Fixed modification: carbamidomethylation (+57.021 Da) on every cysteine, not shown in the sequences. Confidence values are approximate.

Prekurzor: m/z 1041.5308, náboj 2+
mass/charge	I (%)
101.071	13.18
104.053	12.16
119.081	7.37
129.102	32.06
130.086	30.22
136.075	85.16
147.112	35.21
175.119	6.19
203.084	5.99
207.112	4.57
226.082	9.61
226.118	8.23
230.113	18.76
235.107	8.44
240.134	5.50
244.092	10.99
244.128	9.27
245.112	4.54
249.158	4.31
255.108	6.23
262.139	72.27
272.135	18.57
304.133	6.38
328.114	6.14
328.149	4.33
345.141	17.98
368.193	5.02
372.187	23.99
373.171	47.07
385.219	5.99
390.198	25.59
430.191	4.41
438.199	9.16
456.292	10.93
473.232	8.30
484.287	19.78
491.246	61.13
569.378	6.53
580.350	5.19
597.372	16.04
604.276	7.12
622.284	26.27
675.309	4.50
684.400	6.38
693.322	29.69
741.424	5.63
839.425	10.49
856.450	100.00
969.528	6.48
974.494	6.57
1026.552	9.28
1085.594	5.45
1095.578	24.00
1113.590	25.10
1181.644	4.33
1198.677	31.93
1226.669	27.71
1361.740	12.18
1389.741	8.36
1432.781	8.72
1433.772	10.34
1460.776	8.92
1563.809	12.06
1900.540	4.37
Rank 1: RDLVLSGDLGSLYAMTQDK (99%)
Modifications: none
Calculated mass: 2081.0463 Da
Matched intensity: 91%
Bonds covered: 17 of 18
Protein: Plexin-B2 (PLXNB2, O15031)
Residues: 442-460
Residues whose order the peaks leave open: R1-D2
Peak assignments: 856.450 (b8) | 136.075 (imm(Y)) | 262.139 (y2) | 491.246 (y4) | 373.171 (y3-NH3) | 147.112 (y1) | 129.102 (y1-H2O) | 1198.677 (a12) | 130.086 (y1-NH3) | 693.322 (y6) | 1226.669 (b12) | 622.284 (y5) | 390.198 (y3) | 1113.590 (b11) | 1095.578 (b11-H2O) | 372.187 (y3-H2O) | 484.287 (b4) | 230.113 (internal-TQ) | 272.135 (b2) | 345.141 (internal-TQD) | 597.372 (b5) | 101.071 (imm(Q)) | 1361.740 (a13) | 104.053 (imm(M)) | 244.092 (internal-QD) | 456.292 (a4) | 839.425 (b8-NH3) | 1433.772 (a14 isotope) | 1026.552 (b10) | 244.128 (y2-H2O) | 1460.776 (b14) | 1432.781 (a14) | 235.107 (internal-YA) | 1389.741 (b13) | 473.232 (y4-H2O) | 604.276 (y5-H2O) | 569.378 (a5) | 969.528 (b9) | 684.400 (b6) | 304.133 (internal-AMT) | 255.108 (b2-NH3) | 385.219 (b3) | 203.084 (internal-AM) | 741.424 (b7) | 1085.594 (a11) | 580.350 (b5-NH3) | 368.193 (b3-NH3) | 207.112 (internal-YA-CO) | 245.112 (y2-NH3) | 675.309 (y6-H2O)

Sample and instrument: In terms of species, the sample is from Homo sapiens. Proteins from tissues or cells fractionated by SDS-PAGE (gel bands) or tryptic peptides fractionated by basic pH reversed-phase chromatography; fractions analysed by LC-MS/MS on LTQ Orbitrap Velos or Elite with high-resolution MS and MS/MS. Proteolysis: trypsin. Acquired with HCD fragmentation.